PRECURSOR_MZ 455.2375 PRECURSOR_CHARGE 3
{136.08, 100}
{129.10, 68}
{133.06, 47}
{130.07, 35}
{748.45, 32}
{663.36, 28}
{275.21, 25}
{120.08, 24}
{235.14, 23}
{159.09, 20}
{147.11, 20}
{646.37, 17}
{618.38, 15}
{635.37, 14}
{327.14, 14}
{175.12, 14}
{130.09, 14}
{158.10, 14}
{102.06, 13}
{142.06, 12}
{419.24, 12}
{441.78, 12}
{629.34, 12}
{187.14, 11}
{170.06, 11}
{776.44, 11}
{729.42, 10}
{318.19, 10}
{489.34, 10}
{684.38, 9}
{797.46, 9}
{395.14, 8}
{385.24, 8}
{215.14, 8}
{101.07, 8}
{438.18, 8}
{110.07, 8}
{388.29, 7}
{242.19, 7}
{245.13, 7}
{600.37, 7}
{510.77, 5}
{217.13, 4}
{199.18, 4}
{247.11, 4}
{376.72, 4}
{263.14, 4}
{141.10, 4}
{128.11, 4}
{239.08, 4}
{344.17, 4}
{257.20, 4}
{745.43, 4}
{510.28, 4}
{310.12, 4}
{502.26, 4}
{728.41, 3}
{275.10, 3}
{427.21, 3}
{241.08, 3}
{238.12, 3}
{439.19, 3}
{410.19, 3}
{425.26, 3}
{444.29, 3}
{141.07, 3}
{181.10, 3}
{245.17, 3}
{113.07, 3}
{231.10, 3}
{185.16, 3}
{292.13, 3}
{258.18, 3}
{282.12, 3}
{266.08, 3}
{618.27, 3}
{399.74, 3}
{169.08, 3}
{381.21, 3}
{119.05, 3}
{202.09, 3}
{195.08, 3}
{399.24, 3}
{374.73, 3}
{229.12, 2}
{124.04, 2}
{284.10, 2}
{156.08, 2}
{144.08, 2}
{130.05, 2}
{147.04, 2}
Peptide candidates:
#1 [+26.0157]-NWQYQETIKK 0.80
Fragment assignments: 101.07 imm(Q), 102.06 imm(E), 113.07 a1, 129.10 y1-H2O, 130.09 y1-NH3, 136.08 imm(Y), 141.07 b1, 147.11 y1, 159.09 imm(W), 245.17 y4 2+, 257.20 y2-H2O, 258.18 y2-NH3, 275.21 y2, 310.12 b2-NH3, 327.14 b2, 388.29 y3, 427.21 a3, 438.18 b3-NH3, 489.34 y4, 510.28 y8-H2O 2+, 510.77 y8-NH3 2+, 600.37 y5-H2O, 618.27 b4, 618.38 y5, 729.42 y6-NH3

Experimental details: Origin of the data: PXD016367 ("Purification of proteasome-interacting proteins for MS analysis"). Sample: Homo sapiens. Sample details: strain: HCT116; material: cells; genotype: PSMD6-EGFP-3xFLAG knock-in (homozygous); treatment: formaldehyde cross-linking 0.2%; extract: anti-FLAG pull-down, FLAG peptide elution. The protease used was trypsin. Data were collected with HCD fragmentation on Q Exactive.